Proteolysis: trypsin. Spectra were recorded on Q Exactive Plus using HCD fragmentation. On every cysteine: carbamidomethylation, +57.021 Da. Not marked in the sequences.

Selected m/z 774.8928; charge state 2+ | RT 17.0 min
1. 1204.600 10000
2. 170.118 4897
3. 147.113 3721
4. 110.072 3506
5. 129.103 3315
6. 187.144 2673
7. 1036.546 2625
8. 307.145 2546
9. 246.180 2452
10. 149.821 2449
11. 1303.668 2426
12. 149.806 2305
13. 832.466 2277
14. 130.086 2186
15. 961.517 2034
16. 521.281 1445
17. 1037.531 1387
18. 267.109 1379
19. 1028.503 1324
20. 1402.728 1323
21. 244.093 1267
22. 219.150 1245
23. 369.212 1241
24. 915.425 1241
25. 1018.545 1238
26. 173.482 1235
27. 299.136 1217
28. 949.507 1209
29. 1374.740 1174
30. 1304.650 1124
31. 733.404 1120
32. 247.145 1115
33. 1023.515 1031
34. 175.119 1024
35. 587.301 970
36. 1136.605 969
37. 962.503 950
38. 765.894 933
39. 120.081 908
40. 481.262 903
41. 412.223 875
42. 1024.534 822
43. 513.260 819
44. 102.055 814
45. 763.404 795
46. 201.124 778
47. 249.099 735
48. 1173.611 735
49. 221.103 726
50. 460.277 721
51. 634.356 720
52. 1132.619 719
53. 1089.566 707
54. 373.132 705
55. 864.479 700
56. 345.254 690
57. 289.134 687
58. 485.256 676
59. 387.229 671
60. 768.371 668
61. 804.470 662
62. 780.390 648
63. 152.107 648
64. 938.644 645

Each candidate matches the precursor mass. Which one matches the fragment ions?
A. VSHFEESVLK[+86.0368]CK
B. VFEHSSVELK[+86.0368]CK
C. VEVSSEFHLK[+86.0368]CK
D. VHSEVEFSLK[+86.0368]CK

VFEHSSVELK[+86.0368]CK, candidate B. The number of matched b and y ions is 7 for A, 12 for B, 6 for C and 6 for D.

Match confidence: 0.90
Marked peaks:
* 102.055 = imm E
* 110.072 = imm H
* 120.081 = imm F
* 129.103 = y1-H2O
* 130.086 = y1-NH3
* 147.113 = y1
* 219.150 = a2
* 247.145 = b2
* 289.134 = y2-H2O
* 307.145 = y2
* 521.281 = y3
* 587.301 = y9^2
* 634.356 = y4
* 763.404 = y5
* 765.894 = prec-H2O^2
* 768.371 = b7-H2O
* 915.425 = b8
* 949.507 = y7
* 1028.503 = b9
* 1036.546 = y8
* 1173.611 = y9